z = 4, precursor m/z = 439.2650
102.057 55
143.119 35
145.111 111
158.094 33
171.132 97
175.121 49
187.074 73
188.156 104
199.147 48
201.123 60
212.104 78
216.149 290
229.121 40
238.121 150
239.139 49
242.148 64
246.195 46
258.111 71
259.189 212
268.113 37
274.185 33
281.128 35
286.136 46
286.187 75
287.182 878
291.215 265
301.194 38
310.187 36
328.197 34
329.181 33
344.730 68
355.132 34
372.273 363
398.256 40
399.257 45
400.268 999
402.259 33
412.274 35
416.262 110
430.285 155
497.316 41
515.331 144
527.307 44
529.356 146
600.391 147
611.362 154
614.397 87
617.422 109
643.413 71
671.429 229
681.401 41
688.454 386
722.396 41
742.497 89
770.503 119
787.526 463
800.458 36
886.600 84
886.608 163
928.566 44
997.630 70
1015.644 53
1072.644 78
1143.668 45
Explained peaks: {"y1 +K(itraq4)": 291.22, "y4 +AVR": 617.42, "y5 +A": 688.45, "y5++": 344.73, "y6 +V": 787.53, "y7 +V": 886.60, "y8 +E": 1015.64, "y9 +G": 1072.64, "b1 +(itraq4)-A": 216.15, "b2 +A": 287.18, "b3 +I": 400.27, "b4 +P": 497.32, "b5 +N": 611.36, "y1-NH3": 274.19, "y2-NH3": 430.29, "y3-NH3": 529.36, "y4-NH3": 600.39, "y5-NH3": 671.43, "y6-NH3": 770.50, "y8-H2O": 997.63, "b7-NH3": 722.40, "a2": 259.19, "a3": 372.27, "int PN": 212.10, "int VAA": 242.15, "cleaved tag": 145.11}
Call: (itraq4)-AAIPNAGEVVAAVRK(itraq4) [very high]
Elemental formula: C72[13C]6H136N22[15N]2O21; Calculated mass: 1753.0454 Da; Precursor mass error: -8.2 ppm; Matched intensity: 71%; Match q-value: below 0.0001; From protein: Alpha-ketoacid dehydrogenase subunit beta (DN052_11585, A0A2W1K304); Location: 308-322; Observed mass: 1753.031 Da

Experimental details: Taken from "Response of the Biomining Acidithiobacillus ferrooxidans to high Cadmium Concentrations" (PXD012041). organism=Acidithiobacillus ferrooxidans ATCC 53993. Sample details: strain: ATCC 53993; material: cells; itraq mix: control (114), adapted to 100 mM CdSO4 (115), 60 min shock in 75 mM CdSO4 (116). The digest was prepared with trypsin. The experiment used TripleTOF 5600 as its mass spectrometer.